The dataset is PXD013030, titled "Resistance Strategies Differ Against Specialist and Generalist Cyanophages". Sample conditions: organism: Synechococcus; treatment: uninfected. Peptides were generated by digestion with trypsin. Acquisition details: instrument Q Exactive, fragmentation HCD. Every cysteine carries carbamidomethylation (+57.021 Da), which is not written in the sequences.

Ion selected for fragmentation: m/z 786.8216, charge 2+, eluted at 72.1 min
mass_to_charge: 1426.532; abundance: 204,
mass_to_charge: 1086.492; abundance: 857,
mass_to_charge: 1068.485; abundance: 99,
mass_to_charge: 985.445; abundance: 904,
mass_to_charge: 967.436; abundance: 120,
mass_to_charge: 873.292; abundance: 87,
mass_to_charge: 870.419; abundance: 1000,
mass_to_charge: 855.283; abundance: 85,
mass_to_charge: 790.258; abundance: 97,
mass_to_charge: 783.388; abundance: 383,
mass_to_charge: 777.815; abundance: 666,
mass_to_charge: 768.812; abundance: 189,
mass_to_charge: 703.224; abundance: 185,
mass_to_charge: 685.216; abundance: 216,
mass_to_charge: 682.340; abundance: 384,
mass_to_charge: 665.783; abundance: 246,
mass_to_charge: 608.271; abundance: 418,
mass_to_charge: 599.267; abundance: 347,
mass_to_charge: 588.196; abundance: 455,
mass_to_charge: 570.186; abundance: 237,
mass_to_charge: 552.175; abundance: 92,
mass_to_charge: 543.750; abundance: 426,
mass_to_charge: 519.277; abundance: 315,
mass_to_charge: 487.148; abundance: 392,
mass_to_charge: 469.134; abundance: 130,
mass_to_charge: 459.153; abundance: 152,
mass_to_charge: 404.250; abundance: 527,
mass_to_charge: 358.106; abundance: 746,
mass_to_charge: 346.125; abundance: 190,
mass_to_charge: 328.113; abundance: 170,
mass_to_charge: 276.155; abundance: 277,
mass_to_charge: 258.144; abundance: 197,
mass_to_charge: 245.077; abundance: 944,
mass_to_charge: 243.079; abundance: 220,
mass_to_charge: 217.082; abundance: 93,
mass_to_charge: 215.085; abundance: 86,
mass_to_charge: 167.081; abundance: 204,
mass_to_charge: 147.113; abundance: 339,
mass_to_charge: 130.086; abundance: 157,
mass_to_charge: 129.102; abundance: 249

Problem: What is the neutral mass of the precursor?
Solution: Taking the proton mass 1.00728 off the m/z and then multiplying by 2 gives 1571.629 Da.

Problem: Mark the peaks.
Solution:
147.113 y1 +K
276.155 y2 +E
404.250 y3 +K
519.277 y4 +D
682.340 y5 +Y
783.388 y6 +T
870.419 y7 +S
985.445 y8 +D
1086.492 y9 +T
543.750 y9 2+
608.271 y10 2+ +E
665.783 y11 2+ +D
243.079 b2 +[Gln->pyro-Glu]-QM
358.106 b3 +D
487.148 b4 +E
588.196 b5 +T
703.224 b6 +D
790.258 b7 +S
1426.532 b12
129.102 y1-H2O
130.086 y1-NH3
258.144 y2-H2O
967.436 y8-H2O
1068.485 y9-H2O
599.267 y10-H2O 2+
469.134 b4-H2O
570.186 b5-H2O
685.216 b6-H2O
873.292 b8-H2O
215.085 a2
459.153 a4
777.815 precursor-H2O 2+
217.082 int(TD)
245.077 int(DE)
328.113 int(DET-H2O)
346.125 int(DET)

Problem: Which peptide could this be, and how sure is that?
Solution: [Gln->pyro-Glu]-QMDETDSTYDKEK
Conf.: confident, 99%

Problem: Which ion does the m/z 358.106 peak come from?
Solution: m/z 358.106 is labelled b3, which refers to the first 3 residues (QMD), charge 1+.